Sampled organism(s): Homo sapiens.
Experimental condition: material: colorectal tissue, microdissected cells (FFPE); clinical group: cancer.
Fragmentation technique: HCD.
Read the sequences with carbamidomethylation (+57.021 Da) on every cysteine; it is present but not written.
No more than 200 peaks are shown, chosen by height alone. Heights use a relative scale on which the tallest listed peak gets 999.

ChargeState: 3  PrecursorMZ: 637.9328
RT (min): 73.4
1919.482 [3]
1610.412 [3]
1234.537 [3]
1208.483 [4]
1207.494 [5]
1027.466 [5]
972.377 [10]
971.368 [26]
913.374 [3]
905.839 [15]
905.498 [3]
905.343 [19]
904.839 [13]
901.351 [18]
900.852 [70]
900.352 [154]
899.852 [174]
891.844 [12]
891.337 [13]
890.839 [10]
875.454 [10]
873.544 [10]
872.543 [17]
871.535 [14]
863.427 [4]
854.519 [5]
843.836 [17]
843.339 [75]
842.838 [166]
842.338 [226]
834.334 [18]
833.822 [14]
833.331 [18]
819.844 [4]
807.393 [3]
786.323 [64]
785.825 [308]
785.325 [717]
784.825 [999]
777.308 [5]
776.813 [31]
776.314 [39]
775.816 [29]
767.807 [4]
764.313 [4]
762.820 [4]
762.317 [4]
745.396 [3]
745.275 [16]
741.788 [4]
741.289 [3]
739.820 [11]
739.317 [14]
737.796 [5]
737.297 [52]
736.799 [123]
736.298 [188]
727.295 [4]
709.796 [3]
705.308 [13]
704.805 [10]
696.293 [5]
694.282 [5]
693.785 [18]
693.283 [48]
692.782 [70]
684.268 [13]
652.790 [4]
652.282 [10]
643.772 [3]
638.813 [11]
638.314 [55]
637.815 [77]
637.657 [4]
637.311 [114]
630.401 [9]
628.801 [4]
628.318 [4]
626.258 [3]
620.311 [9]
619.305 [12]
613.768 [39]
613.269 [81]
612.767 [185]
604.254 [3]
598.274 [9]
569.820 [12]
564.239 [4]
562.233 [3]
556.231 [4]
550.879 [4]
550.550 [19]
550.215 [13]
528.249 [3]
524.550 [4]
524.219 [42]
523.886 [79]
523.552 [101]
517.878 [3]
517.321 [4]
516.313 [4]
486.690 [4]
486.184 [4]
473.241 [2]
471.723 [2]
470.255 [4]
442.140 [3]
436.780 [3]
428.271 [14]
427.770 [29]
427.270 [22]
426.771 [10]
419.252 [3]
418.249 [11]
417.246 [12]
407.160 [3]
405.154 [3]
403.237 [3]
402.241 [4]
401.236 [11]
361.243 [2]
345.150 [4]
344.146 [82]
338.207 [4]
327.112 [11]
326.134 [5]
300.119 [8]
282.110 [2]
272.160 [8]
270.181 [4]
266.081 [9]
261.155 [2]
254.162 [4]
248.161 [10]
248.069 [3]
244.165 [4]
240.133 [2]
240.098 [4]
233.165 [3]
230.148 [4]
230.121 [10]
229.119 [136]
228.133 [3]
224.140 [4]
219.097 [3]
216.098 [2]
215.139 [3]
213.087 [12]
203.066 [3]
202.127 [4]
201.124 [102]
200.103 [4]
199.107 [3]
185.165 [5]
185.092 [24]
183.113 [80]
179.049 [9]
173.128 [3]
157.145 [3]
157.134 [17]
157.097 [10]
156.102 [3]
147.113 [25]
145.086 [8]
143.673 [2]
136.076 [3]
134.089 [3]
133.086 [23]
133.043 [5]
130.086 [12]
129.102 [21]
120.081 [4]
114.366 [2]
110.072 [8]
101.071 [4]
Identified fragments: 179.049 [y1 +C], 266.081 [y2 +S], 745.275 [y5 +CYR], 971.368 [y7 +PE], 486.184 [y7++], 564.239 [y8++ +R], 612.767 [y9++ +P], 692.782 [y10++ +C], 736.298 [y11++ +S], 784.825 [y12++ +P], 523.552 [y12+++], 842.338 [y13++ +D], 899.852 [y14++ +D], 229.119 [b2 +LD], 344.146 [b3 +D], 248.069 [y2-H2O], 405.154 [y3-NH3], 1207.494 [y9-NH3], 604.254 [y9-NH3++], 684.268 [y10-NH3++], 727.295 [y11-H2O++], 775.816 [y12-H2O++], 776.314 [y12-NH3++], 833.331 [y13-H2O++], 833.822 [y13-NH3++], 890.839 [y14-H2O++], 891.337 [y14-NH3++], 326.134 [b3-H2O], 201.124 [a2], 157.097 [int. PS-CO], 185.092 [int. PS], 213.087 [int. DP], 254.162 [int. PR], 282.110 [int. DPS-H2O], 300.119 [int. DPS], 598.274 [int. PSCPR], 133.043 [Imm-C(cam)], 136.076 [Imm-Y], 202.127 [a2 13C], 230.121 [b2 13C], 345.150 [b3 13C], 486.690 [y7++ 13C], 523.886 [y12+++ 13C], 524.219 [y12+++ 13C2], 524.550 [y12+++ 13C3], 613.269 [y9++ 13C], 613.768 [y9++ 13C2], 693.283 [y10++ 13C], 693.785 [y10++ 13C2], 694.282 [y10++ 13C3], 736.799 [y11++ 13C], 737.297 [y11++ 13C2], 737.796 [y11++ 13C3], 776.813 [y12-NH3++ 13C], 777.308 [y12-NH3++ 13C2], 785.325 [y12++ 13C], 785.825 [y12++ 13C2], 786.323 [y12++ 13C3], 842.838 [y13++ 13C], 843.339 [y13++ 13C2], 843.836 [y13++ 13C3], 891.844 [y14-NH3++ 13C], 900.352 [y14++ 13C], 900.852 [y14++ 13C2], 901.351 [y14++ 13C3], 972.377 [y7 13C]
Leading candidate: LDDPSCPRPECYRSC (0.99)
Cleavages seen: 11 of 14
Measured neutral mass: 1910.777 Da
Residues the ladder does not order: P9-E10, C11-R13